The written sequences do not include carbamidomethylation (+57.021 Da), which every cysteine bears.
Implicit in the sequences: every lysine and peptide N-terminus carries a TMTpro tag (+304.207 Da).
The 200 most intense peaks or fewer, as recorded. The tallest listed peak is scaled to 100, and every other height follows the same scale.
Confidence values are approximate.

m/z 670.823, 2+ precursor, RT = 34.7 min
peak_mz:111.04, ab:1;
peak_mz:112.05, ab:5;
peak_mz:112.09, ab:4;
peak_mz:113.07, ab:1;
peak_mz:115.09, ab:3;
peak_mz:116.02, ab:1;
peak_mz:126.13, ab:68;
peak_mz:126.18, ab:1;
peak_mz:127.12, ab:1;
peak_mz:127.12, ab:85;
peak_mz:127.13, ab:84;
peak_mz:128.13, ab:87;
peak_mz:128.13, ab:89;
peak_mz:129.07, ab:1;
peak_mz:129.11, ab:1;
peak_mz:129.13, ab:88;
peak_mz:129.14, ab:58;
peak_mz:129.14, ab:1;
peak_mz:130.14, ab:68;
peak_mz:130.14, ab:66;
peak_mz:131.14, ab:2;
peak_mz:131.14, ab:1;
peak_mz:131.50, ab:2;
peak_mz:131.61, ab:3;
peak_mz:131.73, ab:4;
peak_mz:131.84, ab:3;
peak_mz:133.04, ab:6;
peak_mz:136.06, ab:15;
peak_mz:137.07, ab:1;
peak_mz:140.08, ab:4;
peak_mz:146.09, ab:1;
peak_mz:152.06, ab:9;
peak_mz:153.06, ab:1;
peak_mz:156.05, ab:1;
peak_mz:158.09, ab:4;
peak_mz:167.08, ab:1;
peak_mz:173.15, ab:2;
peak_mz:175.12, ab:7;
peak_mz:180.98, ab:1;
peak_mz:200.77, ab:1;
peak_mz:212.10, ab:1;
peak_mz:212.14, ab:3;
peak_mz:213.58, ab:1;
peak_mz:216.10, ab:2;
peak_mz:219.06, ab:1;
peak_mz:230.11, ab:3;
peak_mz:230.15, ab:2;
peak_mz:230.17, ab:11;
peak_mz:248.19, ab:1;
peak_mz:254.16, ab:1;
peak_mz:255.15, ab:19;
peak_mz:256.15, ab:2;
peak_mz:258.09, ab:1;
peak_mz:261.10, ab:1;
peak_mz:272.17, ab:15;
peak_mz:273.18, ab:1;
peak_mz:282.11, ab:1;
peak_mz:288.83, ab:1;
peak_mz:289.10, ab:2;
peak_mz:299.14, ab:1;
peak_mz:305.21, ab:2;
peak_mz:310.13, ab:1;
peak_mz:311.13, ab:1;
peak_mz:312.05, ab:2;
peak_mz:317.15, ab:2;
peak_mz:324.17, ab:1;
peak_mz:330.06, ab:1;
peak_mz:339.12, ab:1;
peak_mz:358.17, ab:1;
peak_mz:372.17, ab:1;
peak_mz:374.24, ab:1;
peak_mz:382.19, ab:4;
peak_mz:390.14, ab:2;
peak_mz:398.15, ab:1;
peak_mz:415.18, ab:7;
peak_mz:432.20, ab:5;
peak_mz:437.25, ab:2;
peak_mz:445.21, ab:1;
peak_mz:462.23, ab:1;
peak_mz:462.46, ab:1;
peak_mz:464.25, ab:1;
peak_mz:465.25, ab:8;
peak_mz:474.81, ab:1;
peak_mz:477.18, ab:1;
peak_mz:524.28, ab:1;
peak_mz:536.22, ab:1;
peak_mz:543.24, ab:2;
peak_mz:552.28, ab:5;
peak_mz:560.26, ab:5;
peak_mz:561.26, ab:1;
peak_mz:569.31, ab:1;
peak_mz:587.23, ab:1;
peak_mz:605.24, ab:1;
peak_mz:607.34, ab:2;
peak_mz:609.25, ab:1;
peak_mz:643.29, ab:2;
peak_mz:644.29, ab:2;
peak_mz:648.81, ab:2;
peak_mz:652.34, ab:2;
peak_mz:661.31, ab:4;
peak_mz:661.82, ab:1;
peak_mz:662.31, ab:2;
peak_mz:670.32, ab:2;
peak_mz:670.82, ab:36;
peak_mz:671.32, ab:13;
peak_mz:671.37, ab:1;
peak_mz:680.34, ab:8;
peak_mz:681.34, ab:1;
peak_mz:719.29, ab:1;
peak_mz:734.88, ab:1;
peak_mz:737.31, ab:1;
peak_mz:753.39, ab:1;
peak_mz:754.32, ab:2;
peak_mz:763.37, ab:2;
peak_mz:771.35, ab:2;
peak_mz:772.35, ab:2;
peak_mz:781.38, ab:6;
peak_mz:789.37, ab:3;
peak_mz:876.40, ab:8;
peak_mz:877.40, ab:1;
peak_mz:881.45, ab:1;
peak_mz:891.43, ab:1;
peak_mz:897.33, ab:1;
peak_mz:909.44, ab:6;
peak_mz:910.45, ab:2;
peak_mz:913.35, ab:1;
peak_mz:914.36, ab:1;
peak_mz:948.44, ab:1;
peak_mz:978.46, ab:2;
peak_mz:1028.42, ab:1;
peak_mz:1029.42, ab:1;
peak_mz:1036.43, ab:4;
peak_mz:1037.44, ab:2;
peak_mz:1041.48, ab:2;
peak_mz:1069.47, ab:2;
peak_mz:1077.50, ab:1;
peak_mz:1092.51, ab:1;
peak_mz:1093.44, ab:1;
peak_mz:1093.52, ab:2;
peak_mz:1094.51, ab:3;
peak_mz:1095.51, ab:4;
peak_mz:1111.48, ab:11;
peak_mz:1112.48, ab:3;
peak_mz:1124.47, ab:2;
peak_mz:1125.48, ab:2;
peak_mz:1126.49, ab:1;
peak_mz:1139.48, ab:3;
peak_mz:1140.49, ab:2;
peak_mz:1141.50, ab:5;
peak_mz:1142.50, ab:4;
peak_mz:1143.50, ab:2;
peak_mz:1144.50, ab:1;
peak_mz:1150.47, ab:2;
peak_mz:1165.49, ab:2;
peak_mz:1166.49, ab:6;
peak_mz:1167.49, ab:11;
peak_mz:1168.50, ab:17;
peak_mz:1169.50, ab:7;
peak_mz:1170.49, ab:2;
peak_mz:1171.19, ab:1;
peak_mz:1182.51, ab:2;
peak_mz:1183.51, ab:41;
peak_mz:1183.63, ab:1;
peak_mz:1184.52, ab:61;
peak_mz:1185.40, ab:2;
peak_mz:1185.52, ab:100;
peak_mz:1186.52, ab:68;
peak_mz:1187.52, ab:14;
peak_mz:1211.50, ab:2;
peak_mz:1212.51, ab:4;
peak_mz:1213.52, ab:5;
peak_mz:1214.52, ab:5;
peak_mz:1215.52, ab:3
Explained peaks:
112.09	Imm-R-NH3
126.13	tag reporter
127.12	tag reporter
127.12	tag reporter
127.13	tag reporter
128.13	tag reporter
128.13	tag reporter
129.11	Imm-R
129.13	tag reporter
129.14	tag reporter
129.14	tag reporter
130.14	tag reporter
130.14	tag reporter
131.14	tag reporter
131.14	tag reporter
133.04	Imm-C(cam)
158.09	y1-NH3
175.12	y1
254.16	y2-H2O
255.15	y2-NH3
256.15	y2-NH3 iso1
272.17	y2
273.18	y2 iso1
299.14	internal SQT-H2O
305.21	cleaved tag
317.15	internal SQT
358.17	internal QTQ
390.14	internal TQC
415.18	y3-NH3
432.20	y3
437.25	a1
445.21	internal SQTQ
465.25	b1
524.28	a2
543.24	y4-NH3
552.28	b2
560.26	y4
561.26	y4 iso1
643.29	y5-H2O
652.34	a3
661.31	y5
661.82	precursor-H2O^2
662.31	y5 iso1
670.82	precursor^2
671.32	precursor^2 iso1
680.34	b3
681.34	b3 iso1
753.39	a4
763.37	b4-H2O
771.35	y6-H2O
772.35	y6-NH3
781.38	b4
789.37	y6
876.40	y7
877.40	y7 iso1
881.45	a5
891.43	b5-H2O
909.44	b5
910.45	b5 iso1
1041.48	a6
1069.47	b6
Suggested sequence: CSQTQCPR
Certainty: 99%
Molecular formula: C46[13C]7H90N16[15N]2O18S2 | Monoisotopic mass: 1339.6297 Da | Matched intensity: 63% | Cleavages seen: 7 of 7 | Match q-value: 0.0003 | Protein: Protein PML (PML, P29590) | Location: 479-486 | Residues whose order the peaks leave open: none

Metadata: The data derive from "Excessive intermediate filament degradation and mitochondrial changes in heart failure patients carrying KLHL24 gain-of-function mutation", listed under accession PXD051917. The sample was obtained from Homo sapiens. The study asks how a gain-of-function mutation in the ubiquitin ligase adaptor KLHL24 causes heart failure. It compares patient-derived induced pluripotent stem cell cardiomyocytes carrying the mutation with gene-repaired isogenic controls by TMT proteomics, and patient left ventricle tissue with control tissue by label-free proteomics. Proteins were subjected to digestion with trypsin. Fragmentation was carried out by HCD, with Orbitrap Exploris 480 as the instrument.